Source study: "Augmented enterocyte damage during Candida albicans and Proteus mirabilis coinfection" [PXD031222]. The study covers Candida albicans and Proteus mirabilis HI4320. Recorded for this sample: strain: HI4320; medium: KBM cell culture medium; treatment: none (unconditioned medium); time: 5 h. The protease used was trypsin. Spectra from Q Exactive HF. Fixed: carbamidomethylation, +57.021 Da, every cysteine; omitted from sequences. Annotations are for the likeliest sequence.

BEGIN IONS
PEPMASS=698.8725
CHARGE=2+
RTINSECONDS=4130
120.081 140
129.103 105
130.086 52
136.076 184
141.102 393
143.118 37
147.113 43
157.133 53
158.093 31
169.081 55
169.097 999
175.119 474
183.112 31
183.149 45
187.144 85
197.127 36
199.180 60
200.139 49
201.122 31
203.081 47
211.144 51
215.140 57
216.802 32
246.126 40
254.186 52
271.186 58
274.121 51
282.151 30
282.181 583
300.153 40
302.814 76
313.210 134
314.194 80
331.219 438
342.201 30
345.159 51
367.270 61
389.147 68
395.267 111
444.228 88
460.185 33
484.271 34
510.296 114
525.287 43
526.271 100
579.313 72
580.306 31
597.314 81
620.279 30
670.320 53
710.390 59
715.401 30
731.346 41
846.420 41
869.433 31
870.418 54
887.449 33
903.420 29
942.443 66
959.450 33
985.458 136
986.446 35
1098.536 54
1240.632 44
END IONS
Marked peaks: 141.102 -> a2+; 158.093 -> y1-NH3+; 169.097 -> b2+; 175.119 -> y1+; 246.126 -> int. CL-CO; 254.186 -> a3+; 274.121 -> int. CL; 282.181 -> b3+; 313.210 -> y2-H2O+; 314.194 -> y2-NH3+; 331.219 -> y2+; 342.201 -> int. LID; 345.159 -> int. CLA; 367.270 -> a4+; 389.147 -> int. IDC; 395.267 -> b4+; 444.228 -> y7++; 460.185 -> int. DCLA; 510.296 -> b5+; 525.287 -> y4-H2O+; 526.271 -> y4-NH3+; 597.314 -> y5-NH3+; 670.320 -> b6+; 710.390 -> y6-NH3+; 869.433 -> y7-H2O+; 870.418 -> y7-NH3+; 887.449 -> y7+; 985.458 -> y8-NH3+; 1098.536 -> y9-NH3+
Best match: [Delta:H(2)C(2)]-AALIDCLAPDRR (prob. 0.90)
Modified residues: an acetaldehyde adduct on the N-terminus
Calculated monoisotopic mass: 1395.7293 Da
Precursor mass error: +0.8 ppm
Protein's organism: Proteus mirabilis
Residues whose order the peaks leave open: A1-A2, L7-D10